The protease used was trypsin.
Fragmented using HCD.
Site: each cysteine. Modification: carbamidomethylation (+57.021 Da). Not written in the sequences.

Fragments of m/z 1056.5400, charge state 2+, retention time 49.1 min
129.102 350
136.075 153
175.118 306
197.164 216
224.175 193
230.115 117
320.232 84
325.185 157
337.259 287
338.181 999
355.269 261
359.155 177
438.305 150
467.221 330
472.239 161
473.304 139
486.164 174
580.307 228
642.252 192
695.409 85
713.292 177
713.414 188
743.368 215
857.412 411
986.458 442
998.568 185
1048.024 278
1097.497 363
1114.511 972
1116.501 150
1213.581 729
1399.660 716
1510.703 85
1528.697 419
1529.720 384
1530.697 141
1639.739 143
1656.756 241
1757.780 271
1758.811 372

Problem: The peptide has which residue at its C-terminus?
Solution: R, that is, arginine.

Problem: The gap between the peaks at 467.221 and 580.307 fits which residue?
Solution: Delta = 113.086; match: leucine or isoleucine (L/I) (residue mass 113.084).

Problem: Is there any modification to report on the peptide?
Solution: The answer is no.

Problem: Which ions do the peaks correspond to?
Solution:
ion	m/z
immonium Y	136.075
y1	175.118
b2-H2O	224.175
internal-TQ	230.115
b3-H2O	337.259
y2	338.181
b3	355.269
internal-TQE	359.155
b4-H2O	438.305
y3	467.221
internal-LTQE	472.239
y4	580.307
b6-H2O	695.409
b6	713.414
y5	743.368
y6	857.412
y7	986.458
b8	998.568
precursor-NH3^2	1048.024
y8	1114.511
y9	1213.581
y10	1399.660
y11-H2O	1510.703
y11	1528.697
y12-NH3	1639.739
y12	1656.756

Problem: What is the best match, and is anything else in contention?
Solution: KLLTQEWVQENYLEYR
ID confidence: firm, 99%
Close rivals: none in contention

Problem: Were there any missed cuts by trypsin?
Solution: After K1; 1 in total.

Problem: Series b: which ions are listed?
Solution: b3, b6 and b8.

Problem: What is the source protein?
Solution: Melanoma-associated antigen 8 (MAGEA8, P43361), residues 247 to 262.